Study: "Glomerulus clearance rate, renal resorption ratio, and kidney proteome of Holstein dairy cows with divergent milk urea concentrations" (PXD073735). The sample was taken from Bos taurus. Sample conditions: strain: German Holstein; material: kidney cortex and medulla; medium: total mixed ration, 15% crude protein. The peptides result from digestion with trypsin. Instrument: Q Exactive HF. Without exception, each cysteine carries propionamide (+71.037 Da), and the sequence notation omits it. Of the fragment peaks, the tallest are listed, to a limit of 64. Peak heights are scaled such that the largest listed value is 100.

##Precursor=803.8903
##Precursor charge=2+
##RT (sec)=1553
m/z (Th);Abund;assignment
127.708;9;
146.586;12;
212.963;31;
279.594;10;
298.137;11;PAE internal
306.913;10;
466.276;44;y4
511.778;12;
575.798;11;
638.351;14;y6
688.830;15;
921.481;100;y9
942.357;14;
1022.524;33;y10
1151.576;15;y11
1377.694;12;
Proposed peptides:
#1 TEGPAETPGEATPPPR (strong, 90%)
PTMs: none
Molecular formula: C68H107N19O26
Calculated mass: 1605.7635 Da
Precursor mass error: +1.6 ppm
Intensity explained: 61%
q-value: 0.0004
Protein match: LRP chaperone MESD (MESD, Q3T0U1)
Protein's organism: Bos taurus
Neutral mass: 1605.766 Da